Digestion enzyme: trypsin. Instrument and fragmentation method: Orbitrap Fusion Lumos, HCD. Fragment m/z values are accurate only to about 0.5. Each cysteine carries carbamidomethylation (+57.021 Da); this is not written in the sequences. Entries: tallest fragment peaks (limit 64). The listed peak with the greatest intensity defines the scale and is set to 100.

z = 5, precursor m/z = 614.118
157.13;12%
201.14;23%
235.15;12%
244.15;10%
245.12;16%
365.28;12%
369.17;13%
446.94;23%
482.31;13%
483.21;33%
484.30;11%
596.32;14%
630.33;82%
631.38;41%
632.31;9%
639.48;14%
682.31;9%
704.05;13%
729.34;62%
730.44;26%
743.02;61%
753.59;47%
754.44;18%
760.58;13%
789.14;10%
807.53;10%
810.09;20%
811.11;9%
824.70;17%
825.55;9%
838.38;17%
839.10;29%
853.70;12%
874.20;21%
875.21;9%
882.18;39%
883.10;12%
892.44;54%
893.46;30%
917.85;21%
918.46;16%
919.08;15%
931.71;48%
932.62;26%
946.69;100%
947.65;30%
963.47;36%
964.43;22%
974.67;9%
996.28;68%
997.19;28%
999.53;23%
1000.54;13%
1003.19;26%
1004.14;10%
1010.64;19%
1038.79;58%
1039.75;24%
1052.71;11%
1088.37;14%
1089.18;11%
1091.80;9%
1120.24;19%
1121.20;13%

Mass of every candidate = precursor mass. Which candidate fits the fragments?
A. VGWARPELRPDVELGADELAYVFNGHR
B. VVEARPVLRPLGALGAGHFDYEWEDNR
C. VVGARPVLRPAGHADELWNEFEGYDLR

VGWARPELRPDVELGADELAYVFNGHR, option A.

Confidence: very high
Peak identities: 369.17 is y3 | 483.21 is y4 | 630.33 is y5 | 729.34 is y6 | 365.28 is y6^2 | 892.44 is y7 | 963.47 is y8 | 482.31 is y8^2 | 639.48 is b11^2 | 753.59 is b13^2 | 810.09 is b14^2 | 838.38 is b15^2 | 874.20 is b16^2 | 931.71 is b17^2 | 996.28 is b18^2 | 1052.71 is b19^2 | 1088.37 is b20^2 | 157.13 is b2 or y1-18 | 484.30 is y4 M+1 | 631.38 is y5 M+1 | 730.44 is y6 M+1 | 893.46 is y7 M+1 | 964.43 is y8 M+1